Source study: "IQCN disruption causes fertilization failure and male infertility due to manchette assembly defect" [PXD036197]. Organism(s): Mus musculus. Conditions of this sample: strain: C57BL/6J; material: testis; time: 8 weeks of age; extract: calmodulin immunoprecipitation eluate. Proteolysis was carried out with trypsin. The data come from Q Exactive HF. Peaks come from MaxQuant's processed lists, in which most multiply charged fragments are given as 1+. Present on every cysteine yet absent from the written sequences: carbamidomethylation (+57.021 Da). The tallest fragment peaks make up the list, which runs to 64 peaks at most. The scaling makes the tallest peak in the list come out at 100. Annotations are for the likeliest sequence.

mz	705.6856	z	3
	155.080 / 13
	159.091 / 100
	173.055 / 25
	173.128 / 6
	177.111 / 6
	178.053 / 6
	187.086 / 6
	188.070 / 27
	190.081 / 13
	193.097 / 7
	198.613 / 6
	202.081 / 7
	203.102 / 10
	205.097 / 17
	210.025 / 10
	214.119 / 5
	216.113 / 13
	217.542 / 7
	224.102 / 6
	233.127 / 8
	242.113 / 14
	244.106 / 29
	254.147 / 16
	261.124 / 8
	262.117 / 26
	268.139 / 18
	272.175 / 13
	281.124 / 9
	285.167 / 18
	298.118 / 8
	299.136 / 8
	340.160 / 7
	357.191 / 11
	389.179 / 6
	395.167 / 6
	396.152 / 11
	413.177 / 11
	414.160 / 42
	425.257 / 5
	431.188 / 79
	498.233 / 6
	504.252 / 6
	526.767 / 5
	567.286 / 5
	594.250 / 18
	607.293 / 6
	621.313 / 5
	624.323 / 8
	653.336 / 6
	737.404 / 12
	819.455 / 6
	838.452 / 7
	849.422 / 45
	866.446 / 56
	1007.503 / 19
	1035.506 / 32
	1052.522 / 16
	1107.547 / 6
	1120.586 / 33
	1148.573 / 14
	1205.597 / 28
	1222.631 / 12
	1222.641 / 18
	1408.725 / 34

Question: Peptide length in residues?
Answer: The peptide is 19 residues long.

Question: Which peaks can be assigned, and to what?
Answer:
int PG 155.080
immonium W 159.091
y2-NH3+ 173.055
y2+ 190.081
int GSG 202.081
int GW-CO 216.113
int PGS-H2O 224.102
int YP-CO 233.127
int PGS 242.113
int GW 244.106
int YP 261.124
b2-NH3+ 268.139
b2+ 285.167
int PGSG 299.136
int PGQG 340.160
int WIG 357.191
y5-H2O+ 413.177
y5-NH3+ 414.160
y5+ 431.188
b9++ 526.767
y6+ 594.250
b6-NH3+ 607.293
b6+ 624.323
b7+ 737.404
a8+ 838.452
b8-NH3+ 849.422
b8+ 866.446
b9-NH3+ 1035.506
b9+ 1052.522
b10-NH3+ 1148.573
b11-NH3+ 1205.597
b11+ 1222.631

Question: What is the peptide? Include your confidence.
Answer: QRPGQGLEWIGWIYPGSGN (confident, 99%)